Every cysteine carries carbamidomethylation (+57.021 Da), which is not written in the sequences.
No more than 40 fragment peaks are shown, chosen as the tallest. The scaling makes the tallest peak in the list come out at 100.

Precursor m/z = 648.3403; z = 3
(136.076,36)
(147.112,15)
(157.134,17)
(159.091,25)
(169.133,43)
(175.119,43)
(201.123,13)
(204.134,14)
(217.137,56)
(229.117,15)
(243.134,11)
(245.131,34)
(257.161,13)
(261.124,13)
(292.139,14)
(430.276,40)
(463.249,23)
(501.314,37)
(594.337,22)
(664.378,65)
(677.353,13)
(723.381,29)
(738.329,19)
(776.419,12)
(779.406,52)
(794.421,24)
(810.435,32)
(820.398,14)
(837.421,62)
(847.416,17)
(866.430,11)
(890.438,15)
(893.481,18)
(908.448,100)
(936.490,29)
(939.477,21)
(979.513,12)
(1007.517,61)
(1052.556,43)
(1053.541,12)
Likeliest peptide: K(+43.01)HTALENVVEDYAGVVR 85%
Modifications: carbamylation on K1 | Bond coverage: 10 of 16
Interpreted peaks: Imm-Y 136.076, y1 175.119, int VE-CO 201.123, int VE 229.117, int LE 243.134, y2-NH3 257.161, b2-NH3 292.139, y4 430.276, y5 501.314, b5 594.337, y6 664.378, b6 723.381, y7 779.406, b7-NH3 820.398, b7 837.421, y8-H2O 890.438, y8 908.448, b8 936.490, y9 1007.517

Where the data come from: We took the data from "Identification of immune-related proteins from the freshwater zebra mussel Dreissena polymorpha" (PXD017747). Species sampled: Dreissena polymorpha. Digestion of the proteins employed trypsin. Mass spectrometer: Q Exactive HF.